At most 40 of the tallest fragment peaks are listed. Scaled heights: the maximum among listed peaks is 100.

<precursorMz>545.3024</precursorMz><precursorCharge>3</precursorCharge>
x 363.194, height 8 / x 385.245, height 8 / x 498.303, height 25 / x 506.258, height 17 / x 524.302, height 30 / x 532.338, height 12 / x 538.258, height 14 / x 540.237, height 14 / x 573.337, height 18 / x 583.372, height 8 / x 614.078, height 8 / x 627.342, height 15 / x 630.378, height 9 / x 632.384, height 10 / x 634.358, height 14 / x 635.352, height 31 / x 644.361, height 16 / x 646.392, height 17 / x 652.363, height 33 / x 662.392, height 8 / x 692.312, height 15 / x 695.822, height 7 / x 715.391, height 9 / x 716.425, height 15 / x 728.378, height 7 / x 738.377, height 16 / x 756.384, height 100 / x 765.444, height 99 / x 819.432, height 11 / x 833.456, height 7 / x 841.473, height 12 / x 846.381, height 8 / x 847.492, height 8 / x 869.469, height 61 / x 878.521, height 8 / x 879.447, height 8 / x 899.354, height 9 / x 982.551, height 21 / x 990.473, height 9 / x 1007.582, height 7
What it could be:
#1 KGIQAEEILQTYLK [0.90]
Mass error: -14.2 ppm | Matched intensity: 61% | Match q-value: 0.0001 | Measured neutral mass: 1632.885 Da | Stretches of unproven order: K1-A5, T11-K14
Peak identities: 756.384 -> b7; 765.444 -> y6; 869.469 -> b8; 652.363 -> y5; 524.302 -> y4; 498.303 -> b5; 982.551 -> b9; 506.258 -> internal LQTY; 738.377 -> b7-H2O; 627.342 -> b6; 634.358 -> y5-H2O; 841.473 -> a8; 878.521 -> y7; 1007.582 -> y8

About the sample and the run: Taxon: Homo sapiens. Experimental condition: material: esophageal biopsy. The digest was prepared with trypsin. The spectra were recorded on timsTOF Pro 2.